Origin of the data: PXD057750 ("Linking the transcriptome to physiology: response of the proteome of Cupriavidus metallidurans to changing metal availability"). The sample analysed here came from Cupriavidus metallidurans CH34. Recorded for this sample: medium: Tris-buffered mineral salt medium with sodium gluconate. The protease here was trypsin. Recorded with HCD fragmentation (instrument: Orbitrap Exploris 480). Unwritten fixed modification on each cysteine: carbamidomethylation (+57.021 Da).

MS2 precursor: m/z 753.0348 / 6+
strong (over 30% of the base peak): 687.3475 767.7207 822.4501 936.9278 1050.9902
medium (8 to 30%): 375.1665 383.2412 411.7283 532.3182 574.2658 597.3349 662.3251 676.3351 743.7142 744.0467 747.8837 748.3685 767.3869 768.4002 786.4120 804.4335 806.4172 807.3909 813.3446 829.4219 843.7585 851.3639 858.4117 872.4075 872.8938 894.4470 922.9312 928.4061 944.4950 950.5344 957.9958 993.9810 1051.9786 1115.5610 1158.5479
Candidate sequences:
* MKDQAIVCNIGHFDNEIDIASVEKYEWDEIKPQVDHVK | high
Mods: only the fixed ones; Elemental formula: C199H306N52O64S2; Calculated mass: 4512.1730 Da; Error: -1.7 ppm; Species: Cupriavidus metallidurans; Order taken from the database: M1-D3, Q4-A5, C8-N15, I17-D18, S21-E29, P32-Q33, V34-D35, H36-K38
Matched peaks:
- 383.2412: y3
- 597.3349: y5
- 822.4501: y7
- 411.7283: y7^2+
- 950.5344: y8
- 532.3182: y9^2+
- 743.7142: y18^3+
- 767.3869: y19^3+
- 375.1665: b3
- 574.2658: b5
- 687.3475: b6
- 786.4120: b7
- 872.4075: b15^2+
- 936.9278: b16^2+
- 1050.9902: b18^2+
- 804.4335: y7-18
- 768.4002: b7-18
- 928.4061: b16-17^2+
- 744.0467: y18^3+ 13C